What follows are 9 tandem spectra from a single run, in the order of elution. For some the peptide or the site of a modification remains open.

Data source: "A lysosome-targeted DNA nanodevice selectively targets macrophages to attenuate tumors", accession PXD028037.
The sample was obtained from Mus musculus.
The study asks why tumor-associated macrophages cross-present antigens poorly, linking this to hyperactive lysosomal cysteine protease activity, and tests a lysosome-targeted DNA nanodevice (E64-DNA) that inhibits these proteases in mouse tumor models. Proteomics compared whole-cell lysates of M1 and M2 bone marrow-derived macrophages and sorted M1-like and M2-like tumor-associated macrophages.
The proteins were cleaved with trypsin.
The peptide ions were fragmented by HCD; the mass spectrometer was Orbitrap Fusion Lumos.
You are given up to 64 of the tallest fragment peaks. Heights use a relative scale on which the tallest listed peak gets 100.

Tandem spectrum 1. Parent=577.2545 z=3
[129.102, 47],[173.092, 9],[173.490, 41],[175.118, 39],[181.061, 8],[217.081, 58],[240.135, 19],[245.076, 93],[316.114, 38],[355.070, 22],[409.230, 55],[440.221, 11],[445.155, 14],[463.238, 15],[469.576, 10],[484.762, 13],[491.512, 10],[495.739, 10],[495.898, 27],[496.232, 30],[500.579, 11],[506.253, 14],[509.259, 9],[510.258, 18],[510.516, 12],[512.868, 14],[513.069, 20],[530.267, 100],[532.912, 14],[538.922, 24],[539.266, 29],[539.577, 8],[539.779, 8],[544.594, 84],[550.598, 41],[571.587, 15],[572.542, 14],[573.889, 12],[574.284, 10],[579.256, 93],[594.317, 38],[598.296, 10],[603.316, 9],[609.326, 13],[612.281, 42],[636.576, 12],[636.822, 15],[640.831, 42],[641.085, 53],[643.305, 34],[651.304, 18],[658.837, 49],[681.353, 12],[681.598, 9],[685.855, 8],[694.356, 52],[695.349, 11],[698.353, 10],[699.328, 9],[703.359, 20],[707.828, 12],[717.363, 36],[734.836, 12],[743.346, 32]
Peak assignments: 175.12 -> y(1), 409.23 -> y(3), 579.26 -> y(9)++, 643.31 -> y(10)++, 707.83 -> y(11)++, 743.35 -> y(12)++, 495.90 -> y(12)+++, 245.08 -> b(2), 316.11 -> b(3), 445.16 -> b(4), 530.27 -> y(9)-H3PO4++, 594.32 -> y(10)-H3PO4++, 658.84 -> y(11)-H3PO4++, 694.36 -> y(12)-H3PO4++, 734.84 -> y(12)-NH3++, 440.22 -> b(8)-H2O++, 612.28 -> b(11)-H3PO4++, 217.08 -> a(2), 544.59 -> precursor-H3PO4+++, 496.23 -> y(12)+++ isotope
Peptide: DEAEKPARPC[Carbamidomethyl]S[Phospho]PHR [fairly confident]
Theoretical neutral mass: 1728.7403 Da
Cleavages seen: 6 of 13

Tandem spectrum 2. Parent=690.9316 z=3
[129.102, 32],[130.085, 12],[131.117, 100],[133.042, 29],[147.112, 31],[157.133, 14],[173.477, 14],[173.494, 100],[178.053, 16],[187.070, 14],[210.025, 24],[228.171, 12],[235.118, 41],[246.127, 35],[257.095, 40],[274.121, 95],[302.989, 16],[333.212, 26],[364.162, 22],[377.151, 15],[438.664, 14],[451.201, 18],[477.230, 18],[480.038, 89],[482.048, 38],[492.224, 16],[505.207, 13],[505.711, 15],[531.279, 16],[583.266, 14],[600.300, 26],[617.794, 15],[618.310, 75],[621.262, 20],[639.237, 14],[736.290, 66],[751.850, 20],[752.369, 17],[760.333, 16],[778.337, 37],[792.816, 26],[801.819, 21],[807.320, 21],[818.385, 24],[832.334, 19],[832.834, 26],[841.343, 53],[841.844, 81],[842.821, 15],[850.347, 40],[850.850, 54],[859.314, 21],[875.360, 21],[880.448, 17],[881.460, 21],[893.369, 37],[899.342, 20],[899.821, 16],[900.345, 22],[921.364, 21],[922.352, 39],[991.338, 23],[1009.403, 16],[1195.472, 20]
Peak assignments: 147.11 -> y(1), 333.21 -> y(3), 438.66 -> y(7)++, 991.34 -> y(8), 899.34 -> y(15)++, 274.12 -> b(2), 1009.40 -> b(8), 505.21 -> b(8)++, 1195.47 -> b(10), 129.10 -> y(1)-H2O, 130.09 -> y(1)-NH3, 228.17 -> y(2)-H2O, 531.28 -> y(5)-H3PO4, 618.31 -> y(6)-H3PO4, 778.34 -> y(7)-H3PO4, 893.37 -> y(8)-H3PO4, 801.82 -> y(14)-H3PO4++, 850.35 -> y(15)-H3PO4++, 246.13 -> a(2), 364.16 -> internal PHE, 621.26 -> internal PHEQE, 736.29 -> internal PHEQED, 133.04 -> imm(C(cam)), 505.71 -> b(8)++ isotope, 850.85 -> y(15)-H3PO4++ isotope
Peptide: LC[Carbamidomethyl]PHEQEDADC[Carbamidomethyl]SS[Phospho]ESVK [fairly confident]; or LC[Carbamidomethyl]PHEQEDADC[Carbamidomethyl]S[Phospho]SESVK [doubtful]
Same sequence; the site is what is uncertain.
Theoretical neutral mass: 2069.7708 Da
Cleavages seen: 6 of 16

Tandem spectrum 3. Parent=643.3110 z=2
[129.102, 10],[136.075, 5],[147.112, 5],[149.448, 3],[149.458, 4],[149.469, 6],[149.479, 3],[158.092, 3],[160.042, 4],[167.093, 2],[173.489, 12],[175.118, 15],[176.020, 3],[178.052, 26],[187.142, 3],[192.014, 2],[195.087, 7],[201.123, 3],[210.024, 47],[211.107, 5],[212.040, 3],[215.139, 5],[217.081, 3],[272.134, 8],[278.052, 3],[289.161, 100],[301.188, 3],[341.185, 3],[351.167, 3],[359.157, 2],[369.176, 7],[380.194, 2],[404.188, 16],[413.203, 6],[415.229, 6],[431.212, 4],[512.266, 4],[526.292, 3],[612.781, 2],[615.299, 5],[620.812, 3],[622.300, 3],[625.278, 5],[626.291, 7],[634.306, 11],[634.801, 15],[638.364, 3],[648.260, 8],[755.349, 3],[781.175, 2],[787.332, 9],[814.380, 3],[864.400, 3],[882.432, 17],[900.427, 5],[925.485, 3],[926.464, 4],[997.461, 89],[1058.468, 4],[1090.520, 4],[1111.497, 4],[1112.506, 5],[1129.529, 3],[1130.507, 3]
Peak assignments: 175.12 -> y(1), 289.16 -> y(2), 404.19 -> y(3), 648.26 -> y(5), 211.11 -> b(2), 369.18 -> b(4), 638.36 -> b(6), 882.43 -> b(8), 997.46 -> b(9), 1111.50 -> b(10), 158.09 -> y(1)-NH3, 272.13 -> y(2)-NH3, 787.33 -> y(6)-NH3, 900.43 -> y(7)-NH3, 351.17 -> b(4)-H2O, 634.31 -> precursor-H2O++, 634.80 -> precursor-NH3++, 187.14 -> internal TL-CO, 215.14 -> internal TL, 1112.51 -> b(10) isotope
Peptide: LN[Ammonia-loss]GTLREDDNR [leaning]

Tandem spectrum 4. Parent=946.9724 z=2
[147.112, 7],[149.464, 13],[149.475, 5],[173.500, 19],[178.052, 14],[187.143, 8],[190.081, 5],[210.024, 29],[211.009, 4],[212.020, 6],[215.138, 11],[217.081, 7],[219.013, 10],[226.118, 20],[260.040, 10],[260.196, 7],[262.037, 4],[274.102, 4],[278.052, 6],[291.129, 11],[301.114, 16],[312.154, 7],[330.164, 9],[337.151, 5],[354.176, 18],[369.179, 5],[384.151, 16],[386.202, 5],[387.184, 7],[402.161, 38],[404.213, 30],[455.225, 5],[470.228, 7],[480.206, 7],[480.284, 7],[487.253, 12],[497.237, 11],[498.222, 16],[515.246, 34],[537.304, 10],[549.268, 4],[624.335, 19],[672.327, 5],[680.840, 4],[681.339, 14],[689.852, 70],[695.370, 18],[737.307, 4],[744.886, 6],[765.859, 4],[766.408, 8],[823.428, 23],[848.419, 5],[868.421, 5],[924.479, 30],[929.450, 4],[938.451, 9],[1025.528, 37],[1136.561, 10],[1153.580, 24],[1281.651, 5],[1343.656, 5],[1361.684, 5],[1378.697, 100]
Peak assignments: 147.11 -> y(1), 260.20 -> y(2), 480.28 -> y(4), 537.30 -> y(5), 624.34 -> y(6), 695.37 -> y(7), 766.41 -> y(8), 823.43 -> y(9), 924.48 -> y(10), 1025.53 -> y(11), 1153.58 -> y(12), 1281.65 -> y(13), 1378.70 -> y(14), 689.85 -> y(14)++, 215.14 -> b(2), 330.16 -> b(3), 387.18 -> b(4), 515.25 -> b(5), 868.42 -> b(8), 1136.56 -> y(12)-NH3, 1361.68 -> y(14)-NH3, 680.84 -> y(14)-H2O++, 681.34 -> y(14)-NH3++, 744.89 -> y(15)-H2O++, 312.15 -> b(3)-H2O, 369.18 -> b(4)-H2O, 497.24 -> b(5)-H2O, 498.22 -> b(5)-NH3, 187.14 -> a(2), 487.25 -> a(5), 938.45 -> precursor-NH3++, 217.08 -> internal TN[Deamidated], 226.12 -> internal QP, 274.10 -> internal TN[Deamidated]G, 301.11 -> internal N[Deamidated]GQ, 354.18 -> internal QPQ, 402.16 -> internal TN[Deamidated]GQ, 455.23 -> internal PQQT
Peptide: ITN[Deamidated]GQPQQTTGAASGGYIK [confident]
Theoretical neutral mass: 1891.9276 Da
Cleavages seen: 16 of 18

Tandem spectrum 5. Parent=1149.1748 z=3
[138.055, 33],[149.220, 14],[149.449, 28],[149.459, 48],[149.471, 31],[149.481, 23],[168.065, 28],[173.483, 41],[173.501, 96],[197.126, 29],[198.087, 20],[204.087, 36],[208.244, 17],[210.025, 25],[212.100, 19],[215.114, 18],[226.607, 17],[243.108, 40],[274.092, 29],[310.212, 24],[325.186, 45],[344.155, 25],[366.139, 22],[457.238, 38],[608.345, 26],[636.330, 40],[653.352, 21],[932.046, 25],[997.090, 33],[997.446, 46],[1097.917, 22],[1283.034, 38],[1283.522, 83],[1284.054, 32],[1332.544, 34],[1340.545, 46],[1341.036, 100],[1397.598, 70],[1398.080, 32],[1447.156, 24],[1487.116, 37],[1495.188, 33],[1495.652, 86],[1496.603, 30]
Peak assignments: 1097.92 -> y(19)++, 1283.52 -> y(23)++, 1340.55 -> y(24)++, 457.24 -> b(4), 653.35 -> b(6), 197.13 -> b(2)-H2O, 325.19 -> b(3)-H2O, 636.33 -> b(6)-NH3, 310.21 -> internal PVI, 344.16 -> internal TQN, 1341.04 -> y(24)++ isotope
Peptide: ITQNPVINGNVTLSDGHSN[Deamidated]AEEDMEDDTSWR [doubtful]; or ITQNPVIN[Deamidated]GNVTLSDGHSNAEEDMEDDTSWR [doubtful]
Same sequence; the site is what is uncertain.

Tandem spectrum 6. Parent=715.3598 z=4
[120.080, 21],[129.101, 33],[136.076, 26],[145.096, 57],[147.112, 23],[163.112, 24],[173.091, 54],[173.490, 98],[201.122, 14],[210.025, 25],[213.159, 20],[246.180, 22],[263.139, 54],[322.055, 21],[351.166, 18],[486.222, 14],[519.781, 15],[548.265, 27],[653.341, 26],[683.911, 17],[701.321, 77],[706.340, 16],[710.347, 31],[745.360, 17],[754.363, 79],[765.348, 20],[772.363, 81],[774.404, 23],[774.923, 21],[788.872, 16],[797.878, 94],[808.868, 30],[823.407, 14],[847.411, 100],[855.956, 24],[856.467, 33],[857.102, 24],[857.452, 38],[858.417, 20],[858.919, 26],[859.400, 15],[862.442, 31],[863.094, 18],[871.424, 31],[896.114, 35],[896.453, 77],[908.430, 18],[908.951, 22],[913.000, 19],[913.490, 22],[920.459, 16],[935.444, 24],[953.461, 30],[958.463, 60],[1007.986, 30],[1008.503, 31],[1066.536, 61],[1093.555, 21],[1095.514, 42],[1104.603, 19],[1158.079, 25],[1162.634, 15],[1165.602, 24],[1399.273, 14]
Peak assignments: 701.32 -> y(6), 351.17 -> y(6)++, 772.36 -> y(7), 871.42 -> y(8), 958.46 -> y(9), 1095.51 -> y(10), 548.27 -> y(10)++, 754.36 -> y(14)++, 797.88 -> y(15)++, 847.41 -> y(16)++, 862.44 -> y(25)+++, 896.11 -> y(26)+++, 173.09 -> b(2), 953.46 -> b(10), 1066.54 -> b(11), 1165.60 -> b(12), 745.36 -> y(14)-H2O++, 788.87 -> y(15)-H2O++, 935.44 -> b(10)-H2O, 145.10 -> a(2), 201.12 -> internal SL, 213.16 -> internal LV, 896.45 -> y(26)+++ isotope
Peptide: TATSLAEGLSLVVSPDSIHSVAPENEGR, carrying a sodium ion in place of a proton (+21.982 Da) at an undetermined site [tentative]

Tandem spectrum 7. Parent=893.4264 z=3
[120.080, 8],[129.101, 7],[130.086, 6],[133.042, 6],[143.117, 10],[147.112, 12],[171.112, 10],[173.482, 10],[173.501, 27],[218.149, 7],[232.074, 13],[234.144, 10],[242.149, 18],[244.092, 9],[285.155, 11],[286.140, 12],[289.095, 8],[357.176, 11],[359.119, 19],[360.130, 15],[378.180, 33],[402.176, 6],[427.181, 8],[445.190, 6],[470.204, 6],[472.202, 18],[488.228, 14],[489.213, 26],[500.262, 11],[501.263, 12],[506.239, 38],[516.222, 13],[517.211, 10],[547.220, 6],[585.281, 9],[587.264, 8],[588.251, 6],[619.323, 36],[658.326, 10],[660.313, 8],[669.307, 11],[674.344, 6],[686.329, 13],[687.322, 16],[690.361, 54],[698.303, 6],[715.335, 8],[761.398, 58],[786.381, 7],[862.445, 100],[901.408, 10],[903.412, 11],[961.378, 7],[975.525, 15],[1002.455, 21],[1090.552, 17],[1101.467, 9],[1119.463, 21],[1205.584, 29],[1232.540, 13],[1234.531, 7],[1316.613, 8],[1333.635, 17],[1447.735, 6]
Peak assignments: 147.11 -> y(1), 218.15 -> y(2), 378.18 -> y(3), 506.24 -> y(4), 619.32 -> y(5), 690.36 -> y(6), 761.40 -> y(7), 862.45 -> y(8), 975.53 -> y(9), 1090.55 -> y(10), 1205.58 -> y(11), 1333.64 -> y(12), 171.11 -> b(2), 286.14 -> b(3), 357.18 -> b(4), 517.21 -> b(5), 687.32 -> b(7), 961.38 -> b(9), 1119.46 -> b(11), 1232.54 -> b(12), 129.10 -> y(1)-H2O, 130.09 -> y(1)-NH3, 488.23 -> y(4)-H2O, 489.21 -> y(4)-NH3, 1316.61 -> y(12)-NH3, 658.33 -> y(12)-H2O++, 669.31 -> b(7)-H2O, 1101.47 -> b(11)-H2O, 143.12 -> a(2), 232.07 -> internal AC[Carbamidomethyl], 242.15 -> internal LQ, 244.09 -> internal QD, 285.16 -> internal GIN, 289.10 -> internal QC[Carbamidomethyl], 359.12 -> internal QDD, 445.19 -> internal C[Carbamidomethyl]GIN, 472.20 -> internal LQDD, 133.04 -> imm(C(cam))
Peptide: AVN[Deamidated]AC[Carbamidomethyl]GINC[Carbamidomethyl]SALLQDDITAAIQC[Carbamidomethyl]AK [leaning]; or AVNAC[Carbamidomethyl]GIN[Deamidated]C[Carbamidomethyl]SALLQDDITAAIQC[Carbamidomethyl]AK [doubtful]
Same sequence; the site is what is uncertain.

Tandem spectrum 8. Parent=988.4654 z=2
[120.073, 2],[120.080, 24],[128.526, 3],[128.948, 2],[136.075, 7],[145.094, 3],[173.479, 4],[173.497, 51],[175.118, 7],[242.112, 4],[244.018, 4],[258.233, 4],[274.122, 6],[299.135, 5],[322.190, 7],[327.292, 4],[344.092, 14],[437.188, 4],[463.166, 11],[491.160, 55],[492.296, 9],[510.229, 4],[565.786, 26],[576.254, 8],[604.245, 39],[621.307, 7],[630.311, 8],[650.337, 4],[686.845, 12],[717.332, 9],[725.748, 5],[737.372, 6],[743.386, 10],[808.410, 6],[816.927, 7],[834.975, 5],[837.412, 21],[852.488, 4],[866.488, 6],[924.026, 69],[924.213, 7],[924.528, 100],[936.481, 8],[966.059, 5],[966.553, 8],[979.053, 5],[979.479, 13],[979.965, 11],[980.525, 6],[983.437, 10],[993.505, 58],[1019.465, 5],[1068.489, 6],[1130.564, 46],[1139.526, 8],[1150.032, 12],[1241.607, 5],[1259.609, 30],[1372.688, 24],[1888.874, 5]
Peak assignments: 175.12 -> y(1), 322.19 -> y(2), 492.30 -> y(4), 837.41 -> y(7), 936.48 -> y(8), 993.51 -> y(9), 1130.56 -> y(10), 565.79 -> y(10)++, 1259.61 -> y(11), 630.31 -> y(11)++, 1372.69 -> y(12), 686.85 -> y(12)++, 743.39 -> y(13)++, 816.93 -> y(14)++, 344.09 -> b(3), 491.16 -> b(4), 604.25 -> b(5), 717.33 -> b(6), 983.44 -> b(8), 1139.53 -> b(10), 1241.61 -> y(11)-H2O, 621.31 -> y(11)-H2O++, 808.41 -> y(14)-NH3++, 463.17 -> a(4), 576.25 -> a(5), 979.97 -> precursor-NH3++, 120.08 -> imm(F)
Peptide: C[Pyro-carbamidomethyl]AEFILEHGVSEEGIFR [leaning]

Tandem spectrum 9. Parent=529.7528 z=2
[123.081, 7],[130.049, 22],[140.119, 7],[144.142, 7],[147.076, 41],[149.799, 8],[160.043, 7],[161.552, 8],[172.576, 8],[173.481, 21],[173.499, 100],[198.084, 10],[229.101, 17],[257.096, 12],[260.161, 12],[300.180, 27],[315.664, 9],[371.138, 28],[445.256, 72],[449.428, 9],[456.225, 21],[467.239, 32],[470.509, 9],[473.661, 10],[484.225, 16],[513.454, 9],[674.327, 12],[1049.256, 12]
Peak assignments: 147.08 -> y(1), 260.16 -> y(2), 257.10 -> b(2), 371.14 -> b(3), 484.23 -> b(4), 130.05 -> y(1)-NH3, 229.10 -> a(2)
Peptide: C[Pyro-carbamidomethyl]LNIEWIQ [leaning]